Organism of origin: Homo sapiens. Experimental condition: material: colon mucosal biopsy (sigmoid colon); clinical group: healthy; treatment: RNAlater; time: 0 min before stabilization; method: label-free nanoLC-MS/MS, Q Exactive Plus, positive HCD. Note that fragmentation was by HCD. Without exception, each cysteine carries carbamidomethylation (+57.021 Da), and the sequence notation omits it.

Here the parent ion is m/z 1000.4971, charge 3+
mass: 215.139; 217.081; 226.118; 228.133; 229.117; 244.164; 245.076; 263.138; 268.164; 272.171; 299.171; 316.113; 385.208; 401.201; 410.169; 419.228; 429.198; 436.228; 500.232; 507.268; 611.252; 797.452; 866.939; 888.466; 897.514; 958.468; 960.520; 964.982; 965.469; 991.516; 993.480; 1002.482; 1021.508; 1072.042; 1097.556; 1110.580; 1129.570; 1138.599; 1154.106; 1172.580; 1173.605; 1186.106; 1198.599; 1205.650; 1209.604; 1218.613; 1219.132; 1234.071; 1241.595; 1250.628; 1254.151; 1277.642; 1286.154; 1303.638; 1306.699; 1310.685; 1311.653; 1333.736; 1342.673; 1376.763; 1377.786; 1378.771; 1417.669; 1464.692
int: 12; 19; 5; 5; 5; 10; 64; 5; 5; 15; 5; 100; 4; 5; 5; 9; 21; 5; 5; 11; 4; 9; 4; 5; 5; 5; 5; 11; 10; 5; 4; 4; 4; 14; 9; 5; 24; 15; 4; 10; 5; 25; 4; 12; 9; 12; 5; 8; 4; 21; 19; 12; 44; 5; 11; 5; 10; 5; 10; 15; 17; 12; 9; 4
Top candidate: DEAIAELDTLSEESYKDSTLIM[Oxidation]QLLR
Confidence: strong
Mods: oxidation on M22 | Formula: C128H211N31O49S | Mass error: +0.1 ppm | Bonds covered: 11 of 25 | Source protein: 14-3-3 protein zeta/delta (YWHAZ, P63104) | Observed mass: 2998.469 Da
Assignments: 316.113 b3+ | 245.076 b2+ | 1286.154 y22++ | 1186.106 y20++ | 1129.570 y19++ | 1250.628 y21++ | 429.198 b4+ | 217.081 a2+ | 1072.042 y18++ | 1277.642 y22-NH3++ | 1205.650 y10+ | 215.139 TL internal | 964.982 y16++ | 1342.673 y23++ | 1097.556 y19-CH4SO++ | 401.201 a4+ | 1333.736 y11+ | 500.232 b5+ | 1310.685 y23-CH4SO++ | 229.117 LD internal | 385.208 EAIA internal | 1021.508 y17++ | 1154.106 y20-CH4SO++